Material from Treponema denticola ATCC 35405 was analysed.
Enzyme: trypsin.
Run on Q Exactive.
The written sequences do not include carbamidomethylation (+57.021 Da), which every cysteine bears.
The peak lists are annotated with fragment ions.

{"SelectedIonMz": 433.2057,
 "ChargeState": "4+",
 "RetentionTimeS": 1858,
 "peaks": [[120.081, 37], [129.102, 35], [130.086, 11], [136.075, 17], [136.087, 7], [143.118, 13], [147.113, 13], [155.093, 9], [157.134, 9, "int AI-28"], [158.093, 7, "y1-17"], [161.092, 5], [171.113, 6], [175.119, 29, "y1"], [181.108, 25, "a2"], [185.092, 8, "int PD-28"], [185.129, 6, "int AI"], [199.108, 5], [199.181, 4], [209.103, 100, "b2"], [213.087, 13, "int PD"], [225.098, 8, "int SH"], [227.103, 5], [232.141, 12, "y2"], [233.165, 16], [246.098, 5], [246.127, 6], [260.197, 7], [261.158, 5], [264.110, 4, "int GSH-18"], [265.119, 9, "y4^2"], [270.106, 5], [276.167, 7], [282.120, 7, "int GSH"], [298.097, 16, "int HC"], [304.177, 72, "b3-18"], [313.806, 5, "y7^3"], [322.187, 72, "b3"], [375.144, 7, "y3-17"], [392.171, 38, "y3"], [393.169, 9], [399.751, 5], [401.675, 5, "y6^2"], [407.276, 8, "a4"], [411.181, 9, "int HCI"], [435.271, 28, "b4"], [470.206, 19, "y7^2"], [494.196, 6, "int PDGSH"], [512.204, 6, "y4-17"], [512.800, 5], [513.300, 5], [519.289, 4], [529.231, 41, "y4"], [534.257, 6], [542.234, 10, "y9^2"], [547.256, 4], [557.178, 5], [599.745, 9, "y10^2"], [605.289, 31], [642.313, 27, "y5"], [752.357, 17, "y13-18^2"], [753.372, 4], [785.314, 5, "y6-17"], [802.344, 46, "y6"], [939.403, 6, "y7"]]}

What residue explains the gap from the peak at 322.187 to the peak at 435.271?
The observed gap, 113.084, agrees with the residue mass of leucine or isoleucine (L/I), 113.084.

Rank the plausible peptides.
HAIIPDGSHCIHCGR - very strong, 99%

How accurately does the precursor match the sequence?
Computed m/z 433.2057, giving 0.0 ppm error.

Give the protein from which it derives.
Uncharacterized protein (TDE_1103, Q73NP9), residues 34 to 48.